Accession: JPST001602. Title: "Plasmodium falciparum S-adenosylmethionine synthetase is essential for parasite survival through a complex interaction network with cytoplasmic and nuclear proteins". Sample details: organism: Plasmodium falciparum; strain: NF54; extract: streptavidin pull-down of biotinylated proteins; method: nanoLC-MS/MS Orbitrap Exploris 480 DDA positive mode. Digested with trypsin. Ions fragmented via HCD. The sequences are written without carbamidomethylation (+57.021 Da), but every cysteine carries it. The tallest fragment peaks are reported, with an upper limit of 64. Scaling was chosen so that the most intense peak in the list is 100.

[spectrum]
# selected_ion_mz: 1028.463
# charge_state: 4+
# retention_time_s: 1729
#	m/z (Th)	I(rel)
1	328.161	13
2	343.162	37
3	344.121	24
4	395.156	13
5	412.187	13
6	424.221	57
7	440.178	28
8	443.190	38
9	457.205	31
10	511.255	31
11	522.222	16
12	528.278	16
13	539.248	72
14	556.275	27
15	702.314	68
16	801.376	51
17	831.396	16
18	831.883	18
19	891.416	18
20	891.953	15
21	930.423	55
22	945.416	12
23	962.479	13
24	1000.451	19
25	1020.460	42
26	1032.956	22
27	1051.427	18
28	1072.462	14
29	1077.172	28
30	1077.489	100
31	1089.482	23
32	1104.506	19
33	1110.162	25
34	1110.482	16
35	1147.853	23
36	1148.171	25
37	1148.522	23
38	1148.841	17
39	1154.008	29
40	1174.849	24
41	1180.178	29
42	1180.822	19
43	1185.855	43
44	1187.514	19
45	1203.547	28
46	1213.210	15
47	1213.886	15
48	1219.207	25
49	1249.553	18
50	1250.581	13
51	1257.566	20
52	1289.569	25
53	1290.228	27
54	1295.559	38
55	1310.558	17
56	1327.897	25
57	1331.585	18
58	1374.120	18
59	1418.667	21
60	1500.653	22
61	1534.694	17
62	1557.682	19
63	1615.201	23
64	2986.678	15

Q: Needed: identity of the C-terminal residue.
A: Lysine, K.

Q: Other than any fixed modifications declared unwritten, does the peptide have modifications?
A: No reportable modification.

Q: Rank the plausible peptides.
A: INDNVNNVNDDHQNVVENTEGDKDNNLFEVYDYNK
Posterior probability: 99%

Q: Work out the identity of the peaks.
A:
  1077.489 y8
  539.248 y4
  702.314 y5
  424.221 y3
  930.423 y7
  801.376 y6
  1185.855 y30+++
  443.190 internal NDNV
  343.162 b3
  457.205 b4
  1154.008 y19++
  440.178 b4-NH3
  1203.547 y20++
  556.275 b5
  1289.569 b23++
  344.121 internal NDN
  1147.853 y29+++
  1089.482 y18++
  1418.667 y11
  1000.451 y25+++
  1557.682 y26++
  1374.120 y23++
  522.222 y4-NH3
  831.396 y13++
  528.278 a5
  328.161 internal NVN

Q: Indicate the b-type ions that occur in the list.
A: b3, b4, b5 and b23.

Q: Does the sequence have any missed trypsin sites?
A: 1 skipped, after K23.

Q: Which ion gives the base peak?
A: The annotation at m/z 1077.489 is y8, which stands for the last 8 residues (FEVYDYNK), charge 1+.

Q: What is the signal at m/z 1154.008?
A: m/z 1154.008 = y19++; the last 19 residues (ENTEGDKDNNLFEVYDYNK), charge 2+.